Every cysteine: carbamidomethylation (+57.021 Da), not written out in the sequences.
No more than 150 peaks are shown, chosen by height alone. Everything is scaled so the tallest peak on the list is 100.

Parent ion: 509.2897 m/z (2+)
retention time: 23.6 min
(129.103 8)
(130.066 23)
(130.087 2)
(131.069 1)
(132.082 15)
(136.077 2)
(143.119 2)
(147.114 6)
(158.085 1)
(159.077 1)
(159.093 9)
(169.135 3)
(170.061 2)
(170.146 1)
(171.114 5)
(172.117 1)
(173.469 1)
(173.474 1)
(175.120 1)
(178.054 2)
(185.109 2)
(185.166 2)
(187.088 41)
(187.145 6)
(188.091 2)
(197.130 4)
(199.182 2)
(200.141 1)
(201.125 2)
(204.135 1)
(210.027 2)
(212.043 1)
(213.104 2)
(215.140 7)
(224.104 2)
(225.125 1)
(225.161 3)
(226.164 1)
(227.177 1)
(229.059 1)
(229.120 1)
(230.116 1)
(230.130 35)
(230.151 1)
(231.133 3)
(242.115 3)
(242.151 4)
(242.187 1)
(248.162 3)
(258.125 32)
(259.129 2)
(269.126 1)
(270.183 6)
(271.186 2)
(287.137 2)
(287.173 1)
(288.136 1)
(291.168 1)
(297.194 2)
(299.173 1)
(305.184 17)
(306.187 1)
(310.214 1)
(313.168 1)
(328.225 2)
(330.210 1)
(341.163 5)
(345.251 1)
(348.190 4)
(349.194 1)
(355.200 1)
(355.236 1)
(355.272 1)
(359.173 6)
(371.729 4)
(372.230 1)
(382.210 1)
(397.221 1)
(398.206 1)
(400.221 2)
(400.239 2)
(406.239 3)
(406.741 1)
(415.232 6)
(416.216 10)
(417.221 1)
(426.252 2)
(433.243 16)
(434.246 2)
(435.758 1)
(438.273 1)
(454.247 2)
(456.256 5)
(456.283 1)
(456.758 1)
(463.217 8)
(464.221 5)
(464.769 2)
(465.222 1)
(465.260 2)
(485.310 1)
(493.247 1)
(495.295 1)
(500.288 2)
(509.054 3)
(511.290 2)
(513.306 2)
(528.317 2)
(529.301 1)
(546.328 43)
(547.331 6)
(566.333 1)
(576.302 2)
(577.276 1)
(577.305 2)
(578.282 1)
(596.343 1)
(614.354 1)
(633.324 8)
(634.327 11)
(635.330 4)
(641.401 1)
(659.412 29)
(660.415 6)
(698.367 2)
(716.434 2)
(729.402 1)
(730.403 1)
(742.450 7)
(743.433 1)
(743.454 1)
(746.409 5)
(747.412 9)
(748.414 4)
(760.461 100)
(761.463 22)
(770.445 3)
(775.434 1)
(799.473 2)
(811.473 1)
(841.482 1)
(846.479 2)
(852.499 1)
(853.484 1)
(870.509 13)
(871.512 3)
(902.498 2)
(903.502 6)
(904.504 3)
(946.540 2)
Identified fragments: 147.114 y1 | 248.162 y2 | 305.184 y3 | 433.243 y4 | 546.328 y5 | 659.412 y6 | 330.210 y6 2+ | 760.461 y7 | 946.540 y8 | 258.125 b2 | 359.173 b3 | 129.103 y1-H2O | 130.087 y1-NH3 | 230.151 y2-H2O | 287.173 y3-H2O | 415.232 y4-H2O | 416.216 y4-NH3 | 528.317 y5-H2O | 529.301 y5-NH3 | 641.401 y6-H2O | 742.450 y7-H2O | 743.433 y7-NH3 | 371.729 y7-H2O 2+ | 464.769 y8-H2O 2+ | 465.260 y8-NH3 2+ | 341.163 b3-H2O | 454.247 b4-H2O | 230.130 a2 | 500.288 precursor-H2O 2+ | 159.077 internal GT | 187.145 internal TI-CO | 197.130 internal TI-H2O | 199.182 internal IL-CO | 215.140 internal TI | 227.177 internal IL | 242.151 internal LQ | 269.126 internal QGT-H2O | 287.137 internal QGT | 288.136 internal WT | 299.173 internal LQG | 310.214 internal TIL-H2O | 328.225 internal TIL | 355.236 internal ILQ | 400.221 internal LQGT | 456.283 internal TILQ | 159.093 immonium W | 231.133 a2 isotope | 259.129 b2 isotope | 306.187 y3 isotope | 372.230 y7-H2O 2+ isotope | 417.221 y4-NH3 isotope | 434.246 y4 isotope | 547.331 y5 isotope | 660.415 y6 isotope | 743.454 y7-H2O isotope | 761.463 y7 isotope
Ranking:
- AWTILQGTK, probability 0.99
Modified residues: none
Calculated monoisotopic mass: 1016.5655 Da
Error: -0.6 ppm
Explained intensity: 61%
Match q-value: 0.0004
Order taken from the database: none

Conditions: The sample analysed here came from Candidatus Kuenenia stuttgartensis. Sample details: run type: fraction series; strain: CSTR1; material: cell extract; extract: size exclusion fraction F18 (0.5 mL); fraction: F18. Protease for the digest: trypsin. Instrument and fragmentation method: Orbitrap Fusion, HCD.